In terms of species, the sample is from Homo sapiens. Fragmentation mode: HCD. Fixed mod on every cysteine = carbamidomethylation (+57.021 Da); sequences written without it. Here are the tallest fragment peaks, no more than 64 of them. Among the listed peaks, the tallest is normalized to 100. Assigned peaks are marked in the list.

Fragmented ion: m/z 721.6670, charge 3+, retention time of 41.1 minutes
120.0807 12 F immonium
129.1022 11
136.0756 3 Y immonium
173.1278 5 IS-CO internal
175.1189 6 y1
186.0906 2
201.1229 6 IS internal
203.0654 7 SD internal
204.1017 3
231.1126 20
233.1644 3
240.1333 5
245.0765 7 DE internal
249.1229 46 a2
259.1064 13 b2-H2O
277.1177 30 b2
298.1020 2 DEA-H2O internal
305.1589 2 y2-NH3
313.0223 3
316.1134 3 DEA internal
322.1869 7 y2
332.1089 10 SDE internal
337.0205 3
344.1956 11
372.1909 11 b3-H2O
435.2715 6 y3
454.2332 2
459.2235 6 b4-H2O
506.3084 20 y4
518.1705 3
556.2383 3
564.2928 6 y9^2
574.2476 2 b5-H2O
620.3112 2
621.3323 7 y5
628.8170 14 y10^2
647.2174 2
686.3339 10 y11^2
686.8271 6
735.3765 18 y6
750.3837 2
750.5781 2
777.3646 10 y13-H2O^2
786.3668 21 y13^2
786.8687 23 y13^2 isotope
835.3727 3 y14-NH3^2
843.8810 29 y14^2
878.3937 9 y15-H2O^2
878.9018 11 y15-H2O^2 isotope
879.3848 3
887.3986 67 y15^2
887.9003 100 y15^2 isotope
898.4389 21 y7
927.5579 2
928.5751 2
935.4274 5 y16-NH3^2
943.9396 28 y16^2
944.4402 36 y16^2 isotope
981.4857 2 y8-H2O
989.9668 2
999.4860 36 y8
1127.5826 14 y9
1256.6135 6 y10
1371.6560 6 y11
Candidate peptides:
- EFISDEADEKTYNDALFR	0.99
PTMs: none
Elemental formula: C95H139N23O35
Calculated mass: 2161.9804 Da
Precursor mass error: -0.6 ppm
Matched intensity: 88%
Bond coverage: 15 of 17
Protein: Claudin domain-containing protein 1 (CLDND1, Q9NY35)
Organism: Homo sapiens
Observed mass: 2161.979 Da